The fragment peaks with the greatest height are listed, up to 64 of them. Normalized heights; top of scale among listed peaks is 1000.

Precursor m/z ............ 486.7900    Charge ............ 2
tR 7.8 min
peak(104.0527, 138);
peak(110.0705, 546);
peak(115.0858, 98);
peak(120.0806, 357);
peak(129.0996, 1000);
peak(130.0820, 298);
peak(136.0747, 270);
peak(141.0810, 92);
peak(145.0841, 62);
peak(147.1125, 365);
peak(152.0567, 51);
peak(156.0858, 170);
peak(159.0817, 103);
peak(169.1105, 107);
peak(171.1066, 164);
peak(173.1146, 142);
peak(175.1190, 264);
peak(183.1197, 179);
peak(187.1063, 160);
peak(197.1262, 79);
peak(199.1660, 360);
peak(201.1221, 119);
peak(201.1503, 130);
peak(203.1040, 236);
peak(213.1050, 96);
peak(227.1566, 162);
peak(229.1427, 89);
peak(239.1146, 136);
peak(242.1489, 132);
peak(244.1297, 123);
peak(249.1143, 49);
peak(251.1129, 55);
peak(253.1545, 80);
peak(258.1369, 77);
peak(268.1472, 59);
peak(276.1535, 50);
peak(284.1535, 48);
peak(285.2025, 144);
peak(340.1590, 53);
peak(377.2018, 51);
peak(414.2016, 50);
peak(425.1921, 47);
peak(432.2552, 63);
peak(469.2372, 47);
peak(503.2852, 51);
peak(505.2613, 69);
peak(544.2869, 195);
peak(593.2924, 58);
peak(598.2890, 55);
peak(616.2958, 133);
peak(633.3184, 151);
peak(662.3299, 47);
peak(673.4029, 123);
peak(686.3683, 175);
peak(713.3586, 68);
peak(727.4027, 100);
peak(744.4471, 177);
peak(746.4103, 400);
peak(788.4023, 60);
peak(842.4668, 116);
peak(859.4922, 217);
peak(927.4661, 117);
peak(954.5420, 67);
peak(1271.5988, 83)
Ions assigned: y6 = 746.41 | y1 = 147.11 | y7 = 859.49 | y5 = 633.32 | y5-17 = 616.30 | y4-18^2+ = 244.13 | y7-17 = 842.47 | y4 = 505.26 | y3 = 377.20 | y2 = 276.15
First choice: ILIQQTEK
Match probability: 0.99
Modified residues: none; Calculated mass: 971.5651 Da; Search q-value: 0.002; Observed mass: 971.565 Da; Specificity: one end was not made by the enzyme; Order not shown by the fragments: none

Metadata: Protein cleavage by trypsin.